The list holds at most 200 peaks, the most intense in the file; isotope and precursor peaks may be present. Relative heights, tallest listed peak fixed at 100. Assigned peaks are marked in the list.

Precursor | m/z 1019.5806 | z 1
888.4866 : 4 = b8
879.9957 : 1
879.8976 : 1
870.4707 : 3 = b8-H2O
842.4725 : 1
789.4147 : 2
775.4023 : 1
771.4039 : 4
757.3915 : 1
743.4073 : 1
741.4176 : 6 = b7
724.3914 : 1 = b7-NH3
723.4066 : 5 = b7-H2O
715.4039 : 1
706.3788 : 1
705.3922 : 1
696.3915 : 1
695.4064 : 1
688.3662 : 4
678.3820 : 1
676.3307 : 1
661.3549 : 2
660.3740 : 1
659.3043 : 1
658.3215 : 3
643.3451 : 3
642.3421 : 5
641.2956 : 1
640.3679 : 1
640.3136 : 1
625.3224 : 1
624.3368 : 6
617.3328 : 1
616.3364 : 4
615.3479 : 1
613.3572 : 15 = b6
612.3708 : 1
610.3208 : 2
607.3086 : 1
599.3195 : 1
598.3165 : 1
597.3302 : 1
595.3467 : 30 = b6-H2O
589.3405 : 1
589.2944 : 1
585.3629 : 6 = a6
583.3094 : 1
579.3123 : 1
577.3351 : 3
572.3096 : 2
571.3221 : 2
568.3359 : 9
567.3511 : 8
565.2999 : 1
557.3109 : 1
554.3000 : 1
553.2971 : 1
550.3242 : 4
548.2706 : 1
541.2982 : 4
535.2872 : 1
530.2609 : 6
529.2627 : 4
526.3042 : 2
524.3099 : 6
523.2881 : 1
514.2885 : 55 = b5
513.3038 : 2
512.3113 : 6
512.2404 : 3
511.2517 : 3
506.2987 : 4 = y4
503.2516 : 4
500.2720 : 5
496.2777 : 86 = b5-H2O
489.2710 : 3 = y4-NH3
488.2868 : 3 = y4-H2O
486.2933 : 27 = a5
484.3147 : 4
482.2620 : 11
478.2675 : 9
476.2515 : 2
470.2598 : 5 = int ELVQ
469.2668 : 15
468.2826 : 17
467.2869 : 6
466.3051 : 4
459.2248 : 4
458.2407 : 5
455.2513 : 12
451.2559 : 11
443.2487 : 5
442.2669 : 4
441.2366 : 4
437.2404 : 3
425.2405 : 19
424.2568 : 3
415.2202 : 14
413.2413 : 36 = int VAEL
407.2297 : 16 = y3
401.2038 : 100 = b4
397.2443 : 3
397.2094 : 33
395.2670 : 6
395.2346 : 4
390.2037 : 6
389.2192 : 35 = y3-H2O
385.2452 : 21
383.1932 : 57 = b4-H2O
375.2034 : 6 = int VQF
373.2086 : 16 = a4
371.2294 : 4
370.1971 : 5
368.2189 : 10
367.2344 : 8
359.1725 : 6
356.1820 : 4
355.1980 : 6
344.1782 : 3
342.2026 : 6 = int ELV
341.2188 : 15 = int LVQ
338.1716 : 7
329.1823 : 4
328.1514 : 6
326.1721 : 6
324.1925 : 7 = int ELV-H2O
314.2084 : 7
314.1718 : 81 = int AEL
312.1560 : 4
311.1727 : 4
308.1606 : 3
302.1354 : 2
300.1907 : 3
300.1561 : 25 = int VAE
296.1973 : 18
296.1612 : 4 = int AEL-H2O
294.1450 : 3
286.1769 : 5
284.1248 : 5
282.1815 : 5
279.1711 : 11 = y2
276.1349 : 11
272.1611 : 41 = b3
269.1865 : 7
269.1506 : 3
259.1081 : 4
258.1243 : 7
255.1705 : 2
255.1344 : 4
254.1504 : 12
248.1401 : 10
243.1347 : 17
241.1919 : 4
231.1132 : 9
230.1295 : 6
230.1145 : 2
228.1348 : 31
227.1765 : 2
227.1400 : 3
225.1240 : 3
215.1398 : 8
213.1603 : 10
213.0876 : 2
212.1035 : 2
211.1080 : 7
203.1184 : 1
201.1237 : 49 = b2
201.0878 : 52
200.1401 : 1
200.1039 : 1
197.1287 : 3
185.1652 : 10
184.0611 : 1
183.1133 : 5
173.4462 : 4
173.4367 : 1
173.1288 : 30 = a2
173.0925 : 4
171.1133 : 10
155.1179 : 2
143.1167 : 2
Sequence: TVAELVQFL
Match confidence: 98%
PTMs: none
Mass error: +3.4 ppm
Share of listed intensity explained: 51%
Bond coverage: 7 of 8
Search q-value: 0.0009
Protein match: Melanoma-associated antigen F1 (MAGEF1, Q9HAY2)
Residues: 79-87
Protein's organism: Homo sapiens
Measured neutral mass: 1018.573 Da

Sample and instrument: The sample material stems from Homo sapiens. The spectra come from peptides that were not subjected to protease digestion. What were the spectra measured on? Orbitrap Fusion.